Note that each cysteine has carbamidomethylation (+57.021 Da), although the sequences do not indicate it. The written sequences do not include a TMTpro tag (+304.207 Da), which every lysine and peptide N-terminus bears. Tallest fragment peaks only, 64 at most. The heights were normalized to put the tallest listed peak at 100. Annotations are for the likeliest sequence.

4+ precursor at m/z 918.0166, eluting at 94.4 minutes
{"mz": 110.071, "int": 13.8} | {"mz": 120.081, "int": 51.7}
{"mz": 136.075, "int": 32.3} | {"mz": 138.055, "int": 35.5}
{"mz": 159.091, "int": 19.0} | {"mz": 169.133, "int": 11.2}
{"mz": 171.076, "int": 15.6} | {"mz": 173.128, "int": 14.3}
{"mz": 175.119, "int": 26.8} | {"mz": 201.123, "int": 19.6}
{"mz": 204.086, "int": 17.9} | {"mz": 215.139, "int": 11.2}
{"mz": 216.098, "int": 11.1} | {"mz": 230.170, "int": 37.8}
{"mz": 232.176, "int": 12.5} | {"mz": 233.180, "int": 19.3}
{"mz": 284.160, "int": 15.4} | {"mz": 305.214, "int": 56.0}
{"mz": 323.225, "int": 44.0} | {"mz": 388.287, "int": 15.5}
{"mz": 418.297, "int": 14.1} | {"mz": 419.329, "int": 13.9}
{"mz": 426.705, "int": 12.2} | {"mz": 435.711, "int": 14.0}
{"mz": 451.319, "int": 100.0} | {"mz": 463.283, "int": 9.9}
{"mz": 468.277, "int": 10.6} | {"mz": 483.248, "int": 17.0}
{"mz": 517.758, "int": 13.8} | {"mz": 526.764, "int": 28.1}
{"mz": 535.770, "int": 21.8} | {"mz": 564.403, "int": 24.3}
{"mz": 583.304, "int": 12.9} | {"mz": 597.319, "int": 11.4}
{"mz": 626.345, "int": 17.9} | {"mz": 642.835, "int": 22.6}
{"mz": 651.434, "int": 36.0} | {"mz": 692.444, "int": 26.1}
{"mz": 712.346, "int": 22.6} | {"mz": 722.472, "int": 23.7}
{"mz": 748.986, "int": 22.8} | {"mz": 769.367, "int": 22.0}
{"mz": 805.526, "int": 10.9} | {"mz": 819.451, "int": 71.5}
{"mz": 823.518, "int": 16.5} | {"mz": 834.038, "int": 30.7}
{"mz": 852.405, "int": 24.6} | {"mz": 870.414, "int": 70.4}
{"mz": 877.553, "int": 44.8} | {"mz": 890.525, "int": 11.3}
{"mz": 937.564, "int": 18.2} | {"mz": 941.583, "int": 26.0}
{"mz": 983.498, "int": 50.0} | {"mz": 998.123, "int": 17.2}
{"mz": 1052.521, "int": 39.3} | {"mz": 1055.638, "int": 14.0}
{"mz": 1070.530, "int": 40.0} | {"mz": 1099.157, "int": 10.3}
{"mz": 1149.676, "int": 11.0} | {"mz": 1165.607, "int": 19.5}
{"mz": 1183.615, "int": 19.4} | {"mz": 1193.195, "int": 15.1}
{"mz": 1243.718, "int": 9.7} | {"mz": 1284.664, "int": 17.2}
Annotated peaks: none
Peptide candidates: no reliable match
Observed mass: 3668.037 Da

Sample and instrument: The specimen is from Homo sapiens. Proteins were digested with trypsin. The instrument was Orbitrap Exploris 480, and the fragmentation method was HCD.